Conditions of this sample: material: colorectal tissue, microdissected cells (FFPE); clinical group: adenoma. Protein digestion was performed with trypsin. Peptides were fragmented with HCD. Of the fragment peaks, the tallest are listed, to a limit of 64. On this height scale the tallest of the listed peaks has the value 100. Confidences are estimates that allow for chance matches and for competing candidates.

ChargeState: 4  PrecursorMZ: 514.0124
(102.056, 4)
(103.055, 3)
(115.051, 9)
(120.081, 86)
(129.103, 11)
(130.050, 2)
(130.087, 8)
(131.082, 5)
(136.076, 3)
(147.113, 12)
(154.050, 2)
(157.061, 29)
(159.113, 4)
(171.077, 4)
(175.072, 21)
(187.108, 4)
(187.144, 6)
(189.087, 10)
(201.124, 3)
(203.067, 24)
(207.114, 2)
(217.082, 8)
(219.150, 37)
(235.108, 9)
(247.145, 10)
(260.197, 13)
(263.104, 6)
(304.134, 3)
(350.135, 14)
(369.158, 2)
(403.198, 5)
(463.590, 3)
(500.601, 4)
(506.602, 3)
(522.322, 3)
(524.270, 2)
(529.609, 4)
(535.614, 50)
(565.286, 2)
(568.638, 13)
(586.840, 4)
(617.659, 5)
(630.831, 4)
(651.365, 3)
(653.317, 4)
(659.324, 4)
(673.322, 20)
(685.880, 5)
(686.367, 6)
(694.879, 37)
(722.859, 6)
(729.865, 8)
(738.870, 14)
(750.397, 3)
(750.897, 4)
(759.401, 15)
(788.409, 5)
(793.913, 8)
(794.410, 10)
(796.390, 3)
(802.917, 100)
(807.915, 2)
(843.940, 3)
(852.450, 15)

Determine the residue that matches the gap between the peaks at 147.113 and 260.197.
The gap equals 113.084 and corresponds to leucine or isoleucine (L/I), which has a residue mass of 113.084.

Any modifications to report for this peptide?
Negative.

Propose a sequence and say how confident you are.
SDFVSESEEAARRISELK (firm)

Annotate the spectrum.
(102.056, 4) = imm E
(103.055, 3) = ?
(115.051, 9) = ?
(120.081, 86) = imm F
(129.103, 11) = y1-H2O
(130.050, 2) = ?
(130.087, 8) = y1-NH3
(131.082, 5) = ?
(136.076, 3) = ?
(147.113, 12) = y1
(154.050, 2) = ?
(157.061, 29) = ?
(159.113, 4) = VS-CO internal
(171.077, 4) = ?
(175.072, 21) = a2
(187.108, 4) = VS internal
(187.144, 6) = ?
(189.087, 10) = SE-CO internal
(201.124, 3) = IS internal
(203.067, 24) = b2
(207.114, 2) = ?
(217.082, 8) = SE internal
(219.150, 37) = FV-CO internal
(235.108, 9) = DF-CO internal
(247.145, 10) = FV internal
(260.197, 13) = y2
(263.104, 6) = DF internal
(304.134, 3) = ?
(350.135, 14) = b3
(369.158, 2) = ?
(403.198, 5) = ?
(463.590, 3) = y12 3+
(500.601, 4) = ?
(506.602, 3) = y13 3+
(522.322, 3) = y9 2+
(524.270, 2) = ?
(529.609, 4) = ?
(535.614, 50) = y14 3+
(565.286, 2) = ?
(568.638, 13) = y15 3+
(586.840, 4) = y10 2+
(617.659, 5) = y16 3+
(630.831, 4) = ?
(651.365, 3) = y11 2+
(653.317, 4) = ?
(659.324, 4) = ?
(673.322, 20) = ?
(685.880, 5) = y12-H2O 2+
(686.367, 6) = y12-NH3 2+
(694.879, 37) = y12 2+
(722.859, 6) = ?
(729.865, 8) = ?
(738.870, 14) = ?
(750.397, 3) = y13-H2O 2+
(750.897, 4) = y13-H2O 2+ iso1
(759.401, 15) = y13 2+
(788.409, 5) = ?
(793.913, 8) = y14-H2O 2+
(794.410, 10) = y14-NH3 2+
(796.390, 3) = ?
(802.917, 100) = y14 2+
(807.915, 2) = ?
(843.940, 3) = y15-NH3 2+
(852.450, 15) = y15 2+

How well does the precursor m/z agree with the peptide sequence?
Calculated m/z 514.0104 implies an error of +4.0 ppm.